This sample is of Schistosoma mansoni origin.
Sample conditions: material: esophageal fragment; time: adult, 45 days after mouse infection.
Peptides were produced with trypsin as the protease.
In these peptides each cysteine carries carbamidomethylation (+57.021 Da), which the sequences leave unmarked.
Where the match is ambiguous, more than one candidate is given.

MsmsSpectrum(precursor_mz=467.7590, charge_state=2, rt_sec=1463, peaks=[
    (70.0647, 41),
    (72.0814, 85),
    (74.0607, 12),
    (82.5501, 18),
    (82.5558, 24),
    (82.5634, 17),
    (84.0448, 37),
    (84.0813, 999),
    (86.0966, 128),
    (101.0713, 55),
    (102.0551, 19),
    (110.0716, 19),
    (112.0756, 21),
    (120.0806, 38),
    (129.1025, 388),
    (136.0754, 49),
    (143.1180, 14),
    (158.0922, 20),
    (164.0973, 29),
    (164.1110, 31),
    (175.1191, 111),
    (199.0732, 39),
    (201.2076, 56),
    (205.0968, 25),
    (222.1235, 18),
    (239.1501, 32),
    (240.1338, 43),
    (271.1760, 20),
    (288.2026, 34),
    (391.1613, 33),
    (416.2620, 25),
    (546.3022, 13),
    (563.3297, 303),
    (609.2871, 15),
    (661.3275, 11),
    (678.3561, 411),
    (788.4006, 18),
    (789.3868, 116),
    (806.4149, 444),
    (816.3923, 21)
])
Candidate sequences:
1) KQDFQIR, very high, 99%
Calculated monoisotopic mass: 933.5032 Da
Mass error: +0.2 ppm
Matched intensity: 75%
Bonds covered: 6 of 6
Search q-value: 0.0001
Measured neutral mass: 933.503 Da
Identified fragments: imm Q-NH3 (84.0448), imm K-NH3 (84.0813), imm L/I (86.0966), imm Q (101.0713), imm F (120.0806), y1-NH3 (158.0922), y1 (175.1191), b2-H2O (239.1501), b2-NH3 (240.1338), y2-NH3 (271.1760), y2 (288.2026), int(QDF) (391.1613), y3 (416.2620), y4-NH3 (546.3022), y4 (563.3297), y5-NH3 (661.3275), y5 (678.3561), y6-H2O (788.4006), y6-NH3 (789.3868), y6 (806.4149)